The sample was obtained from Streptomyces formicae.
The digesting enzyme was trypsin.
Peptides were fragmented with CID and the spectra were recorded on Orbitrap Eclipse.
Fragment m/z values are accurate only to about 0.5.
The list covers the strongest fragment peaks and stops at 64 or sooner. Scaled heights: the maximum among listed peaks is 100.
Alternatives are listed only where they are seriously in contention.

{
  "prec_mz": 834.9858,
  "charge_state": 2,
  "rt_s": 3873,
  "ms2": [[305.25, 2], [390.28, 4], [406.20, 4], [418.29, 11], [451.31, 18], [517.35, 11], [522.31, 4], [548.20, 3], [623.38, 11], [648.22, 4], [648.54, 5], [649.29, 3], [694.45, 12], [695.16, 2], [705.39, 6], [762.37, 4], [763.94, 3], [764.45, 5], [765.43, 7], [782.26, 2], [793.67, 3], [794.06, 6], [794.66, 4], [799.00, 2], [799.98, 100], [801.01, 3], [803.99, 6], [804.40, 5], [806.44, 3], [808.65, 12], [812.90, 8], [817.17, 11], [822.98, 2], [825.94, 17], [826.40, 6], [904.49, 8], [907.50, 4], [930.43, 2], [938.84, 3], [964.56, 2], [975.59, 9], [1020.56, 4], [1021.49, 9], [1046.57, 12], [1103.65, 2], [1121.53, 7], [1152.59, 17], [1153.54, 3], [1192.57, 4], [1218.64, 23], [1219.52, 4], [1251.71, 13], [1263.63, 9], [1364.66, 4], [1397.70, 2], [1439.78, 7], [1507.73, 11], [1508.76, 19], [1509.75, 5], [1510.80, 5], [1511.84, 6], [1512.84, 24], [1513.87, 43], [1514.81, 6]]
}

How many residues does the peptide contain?
11 residues.

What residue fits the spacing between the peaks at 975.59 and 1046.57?
The distance between the peaks is 70.98, which fits the residue mass of alanine (A), 71.04.

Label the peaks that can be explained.
451.31 (y1+), 623.38 (y3+), 694.45 (y4+), 765.43 (y5+), 964.56 (y7+), 1021.49 (y8+), 1152.59 (y9+), 1251.71 (y10+), 418.29 (b1+), 517.35 (b2+), 648.54 (b3+), 705.39 (b4+), 904.49 (b6+), 975.59 (b7+), 1046.57 (b8+), 1103.65 (b9+), 1218.64 (b10+), 390.28 (a1+), 825.94 (precursor-H2O++), 1153.54 (y9+ M+1), 1219.52 (b10+ M+1)

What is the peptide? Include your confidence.
(+304.21)-LVMGQAAAGDK(+304.21)
Assignment confidence: 99%

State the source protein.
Ig-like domain repeat protein (KY5_5117, A0A291QFC0), residues 220 to 230.